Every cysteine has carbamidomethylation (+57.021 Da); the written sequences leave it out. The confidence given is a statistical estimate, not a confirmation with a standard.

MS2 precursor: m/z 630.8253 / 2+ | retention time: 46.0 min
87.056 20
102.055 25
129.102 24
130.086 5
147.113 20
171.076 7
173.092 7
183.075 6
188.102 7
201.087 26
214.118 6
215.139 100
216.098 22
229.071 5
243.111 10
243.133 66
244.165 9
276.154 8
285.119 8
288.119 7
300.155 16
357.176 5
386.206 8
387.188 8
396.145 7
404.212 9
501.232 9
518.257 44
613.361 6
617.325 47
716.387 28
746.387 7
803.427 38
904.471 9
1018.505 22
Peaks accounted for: {"87.056": "imm N", "102.055": "imm E", "129.102": "y1-H2O", "130.086": "y1-NH3", "147.113": "y1", "188.102": "int(NT-CO)", "214.118": "int(VN)", "215.139": "a2", "216.098": "int(NT)", "243.111": "int(NQ)", "243.133": "b2", "276.154": "y2", "300.155": "y5-H2O++", "357.176": "b3", "386.206": "y3-H2O", "387.188": "y3-NH3", "404.212": "y3", "501.232": "y4-NH3", "518.257": "y4", "617.325": "y5", "716.387": "y6", "803.427": "y7", "904.471": "y8", "1018.505": "y9"}
Candidates: {"LENTSVVNQEK": "almost certain"}
Mods: none
Molecular formula: C52H89N15O21
Calculated mass: 1259.6357 Da
Bonds covered: 9 of 10
Protein: Sm-like protein LSM2 (LOC102665888, C6SWL3)
Organism: Glycine max
Residues whose order the peaks leave open: L1-E2

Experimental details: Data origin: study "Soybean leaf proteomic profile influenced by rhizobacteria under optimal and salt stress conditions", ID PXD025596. The sample derives from Glycine max. Leaf protein extracted with a plant total protein kit after methanol/acetone washes, tryptic digestion, shotgun LC-MS/MS on Orbitrap, Mascot search against soybean RefSeq. Sample details: material: leaf; setting: growth chamber, vermiculite; time: 28 days after planting. Enzymatic digestion was performed using trypsin. Instrument | Q Exactive HF.